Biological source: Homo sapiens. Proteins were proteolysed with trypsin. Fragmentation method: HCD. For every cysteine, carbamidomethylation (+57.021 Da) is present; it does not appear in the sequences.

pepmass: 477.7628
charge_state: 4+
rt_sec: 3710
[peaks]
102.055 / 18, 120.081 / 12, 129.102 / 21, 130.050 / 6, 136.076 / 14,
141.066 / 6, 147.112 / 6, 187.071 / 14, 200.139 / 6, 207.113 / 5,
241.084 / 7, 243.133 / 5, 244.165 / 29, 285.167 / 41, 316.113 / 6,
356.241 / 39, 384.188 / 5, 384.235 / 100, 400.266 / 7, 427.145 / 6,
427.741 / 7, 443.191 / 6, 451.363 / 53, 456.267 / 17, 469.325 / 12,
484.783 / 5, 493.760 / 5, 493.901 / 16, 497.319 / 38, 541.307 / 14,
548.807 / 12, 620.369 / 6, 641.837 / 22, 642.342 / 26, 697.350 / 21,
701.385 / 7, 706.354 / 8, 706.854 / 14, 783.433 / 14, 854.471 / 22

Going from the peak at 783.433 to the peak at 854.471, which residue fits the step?
The gap is 71.038, which matches alanine (A), residue mass 71.037.

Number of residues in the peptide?
Length: 16 residues.

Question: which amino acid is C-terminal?
K (lysine).

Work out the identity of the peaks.
147.112 y1 | 244.165 y2 | 620.369 y5 | 783.433 y6 | 854.471 y7 | 427.741 y7 2+ | 548.807 y9 2+ | 641.837 y11 2+ | 706.354 y12 2+ | 285.167 b2 | 384.235 b3 | 497.319 b4 | 129.102 y1-H2O | 697.350 y12-H2O 2+ | 356.241 a3 | 469.325 a4 | 187.071 internal EG | 243.133 internal LE | 316.113 internal EGE | 102.055 immonium E | 120.081 immonium F | 136.076 immonium Y | 642.342 y11 2+ isotope

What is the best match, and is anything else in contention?
RQVLEGEEIAYKFTPK (confidence 99%)

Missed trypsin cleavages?
2 altogether: after R1 and K12.